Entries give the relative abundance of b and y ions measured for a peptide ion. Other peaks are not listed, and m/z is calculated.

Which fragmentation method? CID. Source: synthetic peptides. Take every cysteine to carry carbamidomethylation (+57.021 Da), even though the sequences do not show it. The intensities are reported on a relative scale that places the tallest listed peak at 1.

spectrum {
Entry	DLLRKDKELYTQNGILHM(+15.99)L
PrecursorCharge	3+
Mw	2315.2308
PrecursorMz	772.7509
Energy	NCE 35
#mz,I,Ion
229.118,0.01,b2
265.144,0.01,y4^2
279.137,0.10,y2
342.202,0.03,b3
350.197,0.02,y6^2
371.216,0.01,b6^2
407.218,0.02,y7^2
416.196,0.18,y3
435.264,0.10,b7^2
471.247,0.02,y8^2
498.303,0.07,b4
499.785,0.12,b8^2
521.771,0.03,y9^2
529.280,0.16,y4
556.327,0.43,b9^2
603.303,0.03,y10^2
626.398,0.19,b5
637.859,0.49,b10^2
642.364,0.18,y5
688.383,0.47,b11^2
699.386,0.25,y6
724.366,0.10,y12^2
741.425,0.25,b6
752.412,0.97,b12^2
788.414,0.16,y13^2
809.433,0.32,b13^2
813.429,0.26,y7
837.944,0.21,b14^2
845.927,0.07,y14^2
869.520,0.16,b7
894.486,0.54,b15^2
909.975,0.04,y15^2
941.487,0.15,y8
951.028,1.00,b16^2
988.025,0.03,y16^2
998.563,0.09,b8
1019.558,0.93,b17^2
1042.535,0.30,y9
1044.567,0.10,y17^2
1111.647,0.05,b9
1205.598,0.18,y10
1274.710,0.07,b10
1318.682,0.03,y11
1375.758,0.01,b11
1447.725,0.02,y12
1503.817,0.01,b12
}

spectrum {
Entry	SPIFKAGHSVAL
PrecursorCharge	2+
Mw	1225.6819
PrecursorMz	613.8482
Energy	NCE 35
#mz,I,Ion
185.092,0.02,b2
203.139,0.03,y2
292.164,0.01,y6^2
298.176,0.12,b3
302.207,0.01,y3
351.203,0.01,b7^2
389.239,0.03,y4
391.730,0.01,y8^2
419.732,0.03,b8^2
445.245,0.13,b4
463.248,0.09,b9^2
465.264,0.07,y9^2
512.782,0.96,b10^2
521.806,0.34,y10^2
526.298,0.08,y5
548.301,1.00,b11^2
570.332,0.15,y11^2
573.340,0.11,b5
583.320,0.11,y6
644.377,0.06,b6
654.357,0.12,y7
701.398,0.05,b7
782.452,0.16,y8
838.457,0.10,b8
925.489,0.05,b9
929.520,0.28,y9
1024.557,0.07,b10
1042.604,0.06,y10
1095.595,0.02,b11
1139.657,0.01,y11
}

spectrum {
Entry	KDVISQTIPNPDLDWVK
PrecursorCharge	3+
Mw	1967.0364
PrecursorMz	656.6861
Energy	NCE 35
#mz,I,Ion
244.129,0.01,b2
246.181,0.01,y2
272.160,0.01,b5^2
336.190,0.01,b6^2
343.198,0.01,b3
386.714,0.03,b7^2
388.203,0.01,y6^2
432.261,0.01,y3
436.729,0.04,y7^2
443.256,0.11,b8^2
456.282,0.03,b4
493.751,0.01,y8^2
542.277,1.00,y9^2
543.314,0.13,b5
547.287,0.01,y4
548.803,0.04,b10^2
598.819,0.02,y10^2
649.343,0.01,y11^2
660.372,0.01,y5
671.372,0.04,b6
711.385,0.01,b13^2
713.372,0.01,y12^2
756.888,0.02,y13^2
772.420,0.11,b7
775.398,0.01,y6
813.430,0.01,y14^2
861.938,0.01,b15^2
862.965,0.01,y15^2
872.451,0.09,y7
885.504,0.43,b8
911.473,0.01,b16^2
986.494,0.03,y8
1083.547,0.31,y9
1096.600,0.01,b10
1196.631,0.01,y10
}